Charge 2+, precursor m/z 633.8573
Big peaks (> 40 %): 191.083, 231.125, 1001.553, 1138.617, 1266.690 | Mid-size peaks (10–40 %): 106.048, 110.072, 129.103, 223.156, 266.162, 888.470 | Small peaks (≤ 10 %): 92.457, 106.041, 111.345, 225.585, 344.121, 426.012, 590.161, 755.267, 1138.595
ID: KHLYRPPNNK, probability 0.90
PTMs: none | Chemical formula: C57H91N19O14 | Calculated monoisotopic mass: 1265.6993 Da | Precursor mass error: +0.6 ppm | Share of listed intensity explained: 48% | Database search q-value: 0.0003 | Species: Streptomyces rimosus | Observed mass: 1265.700 Da
Peak identities: 888.47: y7+, 1001.55: y8+, 1138.62: y9+, 266.16: b2+, 129.10: y1-H2O+, 110.07: imm(H)

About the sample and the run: The sample was prepared from Streptomyces rimosus subsp. rimosus. Sample details: material: cells. The digestion used trypsin. Source instrument: Q Exactive HF. Note that fragments of known charge are reported as if singly charged.